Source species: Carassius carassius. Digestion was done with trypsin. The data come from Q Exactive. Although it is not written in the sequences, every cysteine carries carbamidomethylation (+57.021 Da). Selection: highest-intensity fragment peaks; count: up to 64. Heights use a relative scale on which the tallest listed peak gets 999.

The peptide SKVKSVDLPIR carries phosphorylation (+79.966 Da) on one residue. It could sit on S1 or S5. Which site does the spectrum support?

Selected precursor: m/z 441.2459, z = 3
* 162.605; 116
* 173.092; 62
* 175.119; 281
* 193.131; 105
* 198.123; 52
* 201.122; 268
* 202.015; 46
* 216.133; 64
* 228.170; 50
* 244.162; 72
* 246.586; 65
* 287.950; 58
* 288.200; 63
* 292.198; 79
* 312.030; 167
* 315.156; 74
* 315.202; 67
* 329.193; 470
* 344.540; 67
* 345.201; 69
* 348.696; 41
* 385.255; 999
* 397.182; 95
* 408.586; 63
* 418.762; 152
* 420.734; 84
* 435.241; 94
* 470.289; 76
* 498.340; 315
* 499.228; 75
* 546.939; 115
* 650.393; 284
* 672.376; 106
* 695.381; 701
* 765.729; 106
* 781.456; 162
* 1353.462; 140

The modified residue is S5: SKVKS[+79.9663]VDLPIR. b2 at 216.133 and b3 at 315.202 will fit S5 but will not fit S1.

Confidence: 98%
Labelled peaks: 175.119 y1 | 288.200 y2 | 385.255 y3 | 193.131 y3^2 | 498.340 y4 | 216.133 b2 | 315.202 b3 | 781.456 y7-H3PO4 | 198.123 b2-H2O | 408.586 precursor-H3PO4^3 | 435.241 precursor-H2O^3